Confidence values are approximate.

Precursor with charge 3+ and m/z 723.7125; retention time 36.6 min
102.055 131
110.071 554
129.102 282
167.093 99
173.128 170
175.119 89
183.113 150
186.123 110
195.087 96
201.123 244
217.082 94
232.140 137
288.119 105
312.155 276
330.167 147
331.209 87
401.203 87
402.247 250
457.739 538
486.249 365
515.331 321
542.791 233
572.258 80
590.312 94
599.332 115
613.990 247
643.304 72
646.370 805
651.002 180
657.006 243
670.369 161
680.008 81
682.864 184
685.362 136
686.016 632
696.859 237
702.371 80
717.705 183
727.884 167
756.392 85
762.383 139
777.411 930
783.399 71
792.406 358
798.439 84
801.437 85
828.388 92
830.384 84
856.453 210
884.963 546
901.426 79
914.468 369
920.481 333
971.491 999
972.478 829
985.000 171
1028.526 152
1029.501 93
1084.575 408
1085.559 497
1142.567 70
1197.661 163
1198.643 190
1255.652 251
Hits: {"LSEAGKEDAALLGHMMLAVGR": 0.99}
Modifications: none
Chemical formula: C92H157N27O29S2
Monoisotopic mass: 2168.1082 Da
Precursor mass error: +3.4 ppm
Bonds covered: 20 of 20
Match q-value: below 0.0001
Taxon: Akkermansia muciniphila
Stretches of unproven order: none
Fragment annotation:
102.055 131 immonium E
110.071 554 immonium H
129.102 282 ?
167.093 99 internal-GH-CO
173.128 170 a2
175.119 89 y1
183.113 150 b2-H2O
186.123 110 internal-GK
195.087 96 internal-GH
201.123 244 b2
217.082 94 internal-SE
232.140 137 y2
288.119 105 internal-SEA
312.155 276 b3-H2O
330.167 147 b3
331.209 87 y3
401.203 87 b4
402.247 250 y4
457.739 538 y8++
486.249 365 y9++
515.331 321 y5
542.791 233 y10++
572.258 80 ?
590.312 94 ?
599.332 115 y11++
613.990 247 y18+++
643.304 72 ?
646.370 805 y6
651.002 180 ?
657.006 243 y19+++
670.369 161 y13++
680.008 81 ?
682.864 184 ?
685.362 136 ?
686.016 632 y20+++
696.859 237 b14++
702.371 80 ?
717.705 183 p-H2O+++
727.884 167 y14++
756.392 85 ?
762.383 139 b15++
777.411 930 y7
783.399 71 y15-H2O++
792.406 358 y15++
798.439 84 ?
801.437 85 ?
828.388 92 ?
830.384 84 b8
856.453 210 y16++
884.963 546 y17++
901.426 79 b9
914.468 369 y8
920.481 333 y18++
971.491 999 y9
972.478 829 ?
985.000 171 y19++
1028.526 152 y20++
1029.501 93 ?
1084.575 408 y10
1085.559 497 ?
1142.567 70 ?
1197.661 163 y11
1198.643 190 ?
1255.652 251 b13

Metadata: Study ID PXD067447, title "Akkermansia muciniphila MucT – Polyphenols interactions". Sample species: Akkermansia muciniphila ATCC BAA-835. The sample: strain: MucT (ATCC BAA-835); material: cells; medium: basal medium; treatment: vehicle control; time: 21 h. The peptides come from proteins digested with trypsin. The measurements used Orbitrap Exploris 480 as the mass spectrometer and HCD for fragmentation.